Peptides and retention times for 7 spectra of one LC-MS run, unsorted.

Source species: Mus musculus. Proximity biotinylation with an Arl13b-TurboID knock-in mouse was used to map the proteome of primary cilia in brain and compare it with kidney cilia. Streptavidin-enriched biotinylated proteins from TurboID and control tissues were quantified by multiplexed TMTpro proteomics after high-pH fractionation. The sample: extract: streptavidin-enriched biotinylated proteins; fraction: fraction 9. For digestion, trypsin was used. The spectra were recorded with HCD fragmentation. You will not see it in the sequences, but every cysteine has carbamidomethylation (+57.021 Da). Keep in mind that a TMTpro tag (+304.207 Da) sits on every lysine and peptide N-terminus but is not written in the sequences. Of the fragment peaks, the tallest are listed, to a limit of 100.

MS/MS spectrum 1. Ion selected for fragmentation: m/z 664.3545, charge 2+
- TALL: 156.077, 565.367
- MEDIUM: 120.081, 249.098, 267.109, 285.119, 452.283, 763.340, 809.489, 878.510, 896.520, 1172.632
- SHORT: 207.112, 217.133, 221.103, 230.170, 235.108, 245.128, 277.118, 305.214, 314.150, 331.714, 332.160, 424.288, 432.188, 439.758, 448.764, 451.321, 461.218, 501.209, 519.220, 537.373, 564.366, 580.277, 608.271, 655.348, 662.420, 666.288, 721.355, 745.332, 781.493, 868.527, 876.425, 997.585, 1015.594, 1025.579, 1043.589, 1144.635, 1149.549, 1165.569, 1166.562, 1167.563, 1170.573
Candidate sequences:
#1 FLPFSFEH | 99%
Annotated peaks: immonium F = 120.08 | y1 = 156.08 | internal FS-CO = 207.11 | internal PF-CO = 217.13 | internal FS = 235.11 | internal PF = 245.13 | y2-H2O = 267.11 | internal FE = 277.12 | y2 = 285.12 | cleaved tag = 305.21 | internal PFS-H2O = 314.15 | internal PFS = 332.16 | a1 = 424.29 | y3 = 432.19 | b1 = 452.28 | y4-H2O = 501.21 | y4 = 519.22 | a2 = 537.37 | b2 = 565.37 | internal PFSFE = 608.27 | p-H2O++ = 655.35 | b3 = 662.42 | y5 = 666.29 | y6-H2O = 745.33 | y6 = 763.34 | a4 = 781.49 | b4 = 809.49 | a5 = 868.53 | y7 = 876.43 | b5-H2O = 878.51 | b5 = 896.52 | a6 = 1015.59 | b6-H2O = 1025.58 | b6 = 1043.59 | a7 = 1144.64 | b7 = 1172.63
RT (min): 78.4

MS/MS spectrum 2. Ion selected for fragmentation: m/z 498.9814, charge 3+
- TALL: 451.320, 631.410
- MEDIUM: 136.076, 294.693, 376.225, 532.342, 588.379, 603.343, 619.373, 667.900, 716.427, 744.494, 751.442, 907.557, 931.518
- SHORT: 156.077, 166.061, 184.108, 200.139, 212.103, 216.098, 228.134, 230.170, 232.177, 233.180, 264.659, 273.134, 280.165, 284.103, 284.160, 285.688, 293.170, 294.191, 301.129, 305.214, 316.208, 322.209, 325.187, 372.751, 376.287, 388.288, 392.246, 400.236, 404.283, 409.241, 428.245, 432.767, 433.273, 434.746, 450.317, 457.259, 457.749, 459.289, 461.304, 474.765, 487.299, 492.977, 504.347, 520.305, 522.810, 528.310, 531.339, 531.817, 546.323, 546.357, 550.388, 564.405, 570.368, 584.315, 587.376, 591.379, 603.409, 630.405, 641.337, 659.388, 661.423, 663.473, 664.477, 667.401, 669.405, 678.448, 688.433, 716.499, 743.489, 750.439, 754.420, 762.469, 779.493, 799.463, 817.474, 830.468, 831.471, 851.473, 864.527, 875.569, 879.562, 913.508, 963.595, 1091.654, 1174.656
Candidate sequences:
#1 VGAVIYHK | 99%
Annotated peaks: immonium Y = 136.08 | internal GAV = 228.13 | internal YH-CO = 273.13 | y2++ = 294.69 | internal YH = 301.13 | cleaved tag = 305.21 | y3++ = 376.23 | a1 = 376.29 | b1 = 404.28 | y4++ = 432.77 | y1 = 451.32 | b2 = 461.30 | p-H2O+++ = 492.98 | a3 = 504.35 | b7++ = 522.81 | b3 = 532.34 | y2-H2O = 570.37 | y2 = 588.38 | b4 = 631.41 | a5 = 716.50 | b5 = 744.49 | y3 = 751.44 | y4 = 864.53 | a6 = 879.56 | b6 = 907.56 | y5 = 963.60 | y7 = 1091.65
RT (min): 46.0

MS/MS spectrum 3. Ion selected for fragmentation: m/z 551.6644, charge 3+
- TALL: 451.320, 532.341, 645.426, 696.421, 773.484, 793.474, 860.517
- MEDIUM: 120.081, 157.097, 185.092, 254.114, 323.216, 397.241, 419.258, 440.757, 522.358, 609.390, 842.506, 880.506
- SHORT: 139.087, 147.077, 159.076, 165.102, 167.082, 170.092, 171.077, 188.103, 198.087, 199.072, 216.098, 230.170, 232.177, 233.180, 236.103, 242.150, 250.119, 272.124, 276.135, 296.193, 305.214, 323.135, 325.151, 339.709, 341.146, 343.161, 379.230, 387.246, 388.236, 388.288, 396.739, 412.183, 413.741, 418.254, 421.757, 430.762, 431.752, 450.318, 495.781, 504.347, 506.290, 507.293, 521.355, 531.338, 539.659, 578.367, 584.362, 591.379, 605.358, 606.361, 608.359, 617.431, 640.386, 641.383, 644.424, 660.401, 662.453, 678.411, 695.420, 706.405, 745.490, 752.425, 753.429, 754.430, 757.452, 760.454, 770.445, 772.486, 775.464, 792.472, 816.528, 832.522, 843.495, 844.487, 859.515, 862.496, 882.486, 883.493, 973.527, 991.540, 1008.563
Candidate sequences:
#1 NLLQSPSSAK | 99%
Annotated peaks: internal SP-CO = 157.10 | internal SA = 159.08 | internal SP-H2O = 167.08 | internal SP = 185.09 | internal QS-CO = 188.10 | internal QS-H2O = 198.09 | internal QS = 216.10 | internal LQ = 242.15 | internal SPS-H2O = 254.11 | internal SPS = 272.12 | y3-H2O++ = 296.19 | cleaved tag = 305.21 | y4-H2O++ = 339.71 | internal PSSA = 343.16 | y5-H2O++ = 388.24 | y5++ = 397.24 | b1 = 419.26 | y6-H2O++ = 431.75 | y6++ = 440.76 | y1 = 451.32 | y7-H2O++ = 495.78 | a2 = 504.35 | y2 = 522.36 | b2 = 532.34 | y3-H2O = 591.38 | y3 = 609.39 | a3 = 617.43 | b3 = 645.43 | y4-H2O = 678.41 | y4 = 696.42 | a4 = 745.49 | b4 = 773.48 | y5-H2O = 775.46 | y5 = 793.47 | a5 = 832.52 | b5-H2O = 842.51 | b5-NH3 = 843.50 | b5 = 860.52 | y6-H2O = 862.50 | y6 = 880.51 | y7-NH3 = 991.54 | y7 = 1008.56
RT (min): 44.7

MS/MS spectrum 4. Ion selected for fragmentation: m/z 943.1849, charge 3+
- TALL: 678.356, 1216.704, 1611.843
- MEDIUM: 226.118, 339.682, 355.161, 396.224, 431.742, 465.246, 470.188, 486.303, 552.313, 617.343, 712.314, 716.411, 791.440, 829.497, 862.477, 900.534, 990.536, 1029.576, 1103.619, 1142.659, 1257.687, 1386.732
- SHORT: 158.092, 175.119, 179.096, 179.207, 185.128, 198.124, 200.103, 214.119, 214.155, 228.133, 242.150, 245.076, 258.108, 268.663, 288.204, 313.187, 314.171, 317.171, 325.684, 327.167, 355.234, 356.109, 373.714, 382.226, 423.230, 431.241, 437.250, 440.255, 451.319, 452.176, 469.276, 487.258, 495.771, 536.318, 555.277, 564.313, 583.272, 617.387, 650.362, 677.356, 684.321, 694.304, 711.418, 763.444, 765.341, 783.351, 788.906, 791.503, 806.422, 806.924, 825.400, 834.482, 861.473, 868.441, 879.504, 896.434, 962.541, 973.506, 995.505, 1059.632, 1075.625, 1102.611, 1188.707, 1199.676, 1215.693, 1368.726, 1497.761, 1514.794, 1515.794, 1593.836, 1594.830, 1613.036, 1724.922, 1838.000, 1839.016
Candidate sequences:
#1 CVNIAQLLPQEDLEALVMPTLR | 99%
Annotated peaks: y1-NH3 = 158.09 | y1 = 175.12 | internal IA = 185.13 | internal PQ-CO = 198.12 | internal AQ = 200.10 | internal VN = 214.12 | internal QL-CO = 214.16 | internal PQ = 226.12 | internal NI = 228.13 | internal QL = 242.15 | internal ED = 245.08 | internal QE = 258.11 | y2 = 288.20 | internal IAQ = 313.19 | internal LEA = 314.17 | internal PQE = 355.16 | internal QLL = 355.23 | a1 = 437.25 | b1 = 465.25 | y4-NH3 = 469.28 | internal PQED = 470.19 | y4 = 486.30 | a2 = 536.32 | b2 = 564.31 | internal PQEDL = 583.27 | y5 = 617.34 | a3 = 650.36 | b3 = 678.36 | internal PQEDLE = 712.31 | y6 = 716.41 | a4 = 763.44 | b4 = 791.44 | y14++ = 806.42 | y14++ M+1 = 806.92 | y7 = 829.50 | a5 = 834.48 | b5 = 862.48 | y8 = 900.53 | a6 = 962.54 | b6-NH3 = 973.51 | b6 = 990.54 | y9 = 1029.58 | a7 = 1075.63 | b7 = 1103.62 | y10 = 1142.66 | a8 = 1188.71 | b8-NH3 = 1199.68 | b8 = 1216.70 | y11 = 1257.69 | y12-H2O = 1368.73 | y12 = 1386.73 | y13-NH3 = 1497.76 | y13 = 1514.79 | y13 M+1 = 1515.79 | y14-H2O = 1593.84 | y14-H2O M+1 = 1594.83 | y14 = 1611.84 | y15 = 1724.92 | y16 = 1838.00 | y16 M+1 = 1839.02
RT (min): 85.3

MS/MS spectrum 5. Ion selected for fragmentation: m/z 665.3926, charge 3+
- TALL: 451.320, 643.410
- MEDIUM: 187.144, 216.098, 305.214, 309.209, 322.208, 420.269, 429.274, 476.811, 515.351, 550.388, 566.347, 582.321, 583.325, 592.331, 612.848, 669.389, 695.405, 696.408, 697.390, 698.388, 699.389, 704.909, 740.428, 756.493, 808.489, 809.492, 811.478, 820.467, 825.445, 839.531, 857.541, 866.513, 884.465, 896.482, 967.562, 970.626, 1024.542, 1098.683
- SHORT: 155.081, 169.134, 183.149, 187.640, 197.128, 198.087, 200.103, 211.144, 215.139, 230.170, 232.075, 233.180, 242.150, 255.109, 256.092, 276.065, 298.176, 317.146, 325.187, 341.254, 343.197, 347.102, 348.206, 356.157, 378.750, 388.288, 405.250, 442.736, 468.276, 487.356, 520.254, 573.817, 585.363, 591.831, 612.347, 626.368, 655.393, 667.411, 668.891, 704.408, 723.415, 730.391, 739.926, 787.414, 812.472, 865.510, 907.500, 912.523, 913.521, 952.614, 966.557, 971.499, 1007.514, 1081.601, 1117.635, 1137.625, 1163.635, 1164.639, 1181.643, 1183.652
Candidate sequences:
#1 PLQLTLQACDVK | 99%
Annotated peaks: cleaved tag = 305.21 | internal QLT-H2O = 325.19 | internal QLT = 343.20 | internal ACD = 347.10 | y1 = 451.32 | a2 = 487.36 | b2 = 515.35 | y2 = 550.39 | b3 = 643.41 | b4 = 756.49 | y4 = 825.45 | b5-H2O = 839.53 | b5 = 857.54 | y5 = 896.48 | b6-H2O = 952.61 | b6 = 970.63 | y6-NH3 = 1007.51 | y6 = 1024.54 | b7 = 1098.68 | y7 = 1137.63
RT (min): 71.6

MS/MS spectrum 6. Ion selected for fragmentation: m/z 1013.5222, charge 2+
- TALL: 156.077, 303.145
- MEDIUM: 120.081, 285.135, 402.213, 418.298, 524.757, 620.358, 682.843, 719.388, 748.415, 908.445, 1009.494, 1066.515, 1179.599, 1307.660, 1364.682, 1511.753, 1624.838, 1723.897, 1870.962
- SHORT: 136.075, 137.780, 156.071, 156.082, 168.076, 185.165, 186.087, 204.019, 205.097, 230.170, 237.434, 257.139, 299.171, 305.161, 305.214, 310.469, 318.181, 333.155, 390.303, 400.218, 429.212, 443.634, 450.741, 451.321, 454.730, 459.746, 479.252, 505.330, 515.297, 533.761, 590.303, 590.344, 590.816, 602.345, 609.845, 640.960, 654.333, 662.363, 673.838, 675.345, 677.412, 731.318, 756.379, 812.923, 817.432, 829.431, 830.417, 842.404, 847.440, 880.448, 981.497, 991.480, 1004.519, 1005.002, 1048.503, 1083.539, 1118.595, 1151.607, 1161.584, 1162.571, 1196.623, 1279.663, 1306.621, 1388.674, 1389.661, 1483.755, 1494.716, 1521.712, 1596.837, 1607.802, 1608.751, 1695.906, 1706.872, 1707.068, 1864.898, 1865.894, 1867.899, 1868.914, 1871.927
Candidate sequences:
#1 LSDQCTGLQGFLVFH | 99%
Annotated peaks: immonium F = 120.08 | y1 = 156.08 | internal QG = 186.09 | internal GF = 205.10 | y2-H2O = 285.14 | internal GLQ = 299.17 | y2 = 303.15 | cleaved tag = 305.21 | internal GFL = 318.18 | internal QGF = 333.16 | a1 = 390.30 | internal TGLQ = 400.22 | y3 = 402.21 | b1 = 418.30 | b2 = 505.33 | y4 = 515.30 | b3-H2O = 602.35 | b3 = 620.36 | y5 = 662.36 | y6 = 719.39 | b4 = 748.42 | y7-NH3 = 830.42 | y7 = 847.44 | a5 = 880.45 | b5 = 908.45 | a6 = 981.50 | b6-H2O = 991.48 | p-H2O++ = 1004.52 | p-NH3++ = 1005.00 | b6 = 1009.49 | b7-H2O = 1048.50 | b7 = 1066.52 | y10 = 1118.60 | a8 = 1151.61 | b8-H2O = 1161.58 | b8-NH3 = 1162.57 | b8 = 1179.60 | a9 = 1279.66 | b9 = 1307.66 | b10 = 1364.68 | y12-H2O = 1388.67 | y12-NH3 = 1389.66 | a11 = 1483.76 | b11-NH3 = 1494.72 | b11 = 1511.75 | y13 = 1521.71 | a12 = 1596.84 | b12-NH3 = 1607.80 | y14 = 1608.75 | b12 = 1624.84 | a13 = 1695.91 | b13-NH3 = 1706.87 | b13 = 1723.90 | b14 = 1870.96
RT (min): 79.0

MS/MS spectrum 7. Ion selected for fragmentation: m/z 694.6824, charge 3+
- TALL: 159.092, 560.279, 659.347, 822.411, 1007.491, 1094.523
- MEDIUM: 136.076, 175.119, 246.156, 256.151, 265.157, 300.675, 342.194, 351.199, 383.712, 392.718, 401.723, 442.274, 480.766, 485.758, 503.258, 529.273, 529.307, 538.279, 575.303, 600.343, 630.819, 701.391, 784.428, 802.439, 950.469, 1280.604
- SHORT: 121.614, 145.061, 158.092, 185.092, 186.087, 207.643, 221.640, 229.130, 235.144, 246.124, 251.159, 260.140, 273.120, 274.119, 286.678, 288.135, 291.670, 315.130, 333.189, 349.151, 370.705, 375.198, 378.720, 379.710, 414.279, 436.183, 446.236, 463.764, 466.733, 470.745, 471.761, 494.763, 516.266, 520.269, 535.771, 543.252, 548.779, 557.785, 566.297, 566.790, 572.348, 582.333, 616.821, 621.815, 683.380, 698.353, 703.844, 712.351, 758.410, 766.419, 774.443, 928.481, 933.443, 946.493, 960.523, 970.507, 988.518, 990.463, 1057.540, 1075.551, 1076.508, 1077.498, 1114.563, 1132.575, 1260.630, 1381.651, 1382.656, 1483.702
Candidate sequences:
#1 HSATTWSGQYVGGAEAR | 99%
Annotated peaks: immonium Y = 136.08 | internal SG = 145.06 | y1-NH3 = 158.09 | immonium W = 159.09 | y1 = 175.12 | internal GQ = 186.09 | b1++ = 221.64 | y2-NH3 = 229.13 | internal WS-CO = 246.12 | y2 = 246.16 | b2-H2O++ = 256.15 | internal TW-CO = 260.14 | b2++ = 265.16 | internal SGQ = 273.12 | internal WS = 274.12 | internal TW = 288.14 | b3-H2O++ = 291.67 | b3++ = 300.68 | internal GGAE = 315.13 | b4-H2O++ = 342.19 | internal GQY = 349.15 | b4++ = 351.20 | y3 = 375.20 | b5-H2O++ = 392.72 | b5++ = 401.72 | a1 = 414.28 | internal SGQY = 436.18 | b1 = 442.27 | y4 = 446.24 | y9-H2O++ = 466.73 | b6-H2O++ = 485.76 | b6++ = 494.76 | y5 = 503.26 | b7-H2O++ = 529.27 | b2 = 529.31 | b7++ = 538.28 | y6-NH3 = 543.25 | b8-H2O++ = 557.79 | y6 = 560.28 | b8++ = 566.79 | a3 = 572.35 | b3-H2O = 582.33 | b3 = 600.34 | b9-H2O++ = 621.82 | b9++ = 630.82 | y7 = 659.35 | b4-H2O = 683.38 | b4 = 701.39 | b10++ = 712.35 | a5 = 774.44 | b5-H2O = 784.43 | b5 = 802.44 | y8 = 822.41 | y9-NH3 = 933.44 | y9 = 950.47 | a6 = 960.52 | b6-H2O = 970.51 | b6 = 988.52 | y10-NH3 = 990.46 | y10 = 1007.49 | b7-H2O = 1057.54 | b7 = 1075.55 | y11-H2O = 1076.51 | y11-NH3 = 1077.50 | y11 = 1094.52 | b8-H2O = 1114.56 | b8 = 1132.58 | b9 = 1260.63 | y12 = 1280.60 | y13 = 1381.65 | y13 M+1 = 1382.66
RT (min): 27.0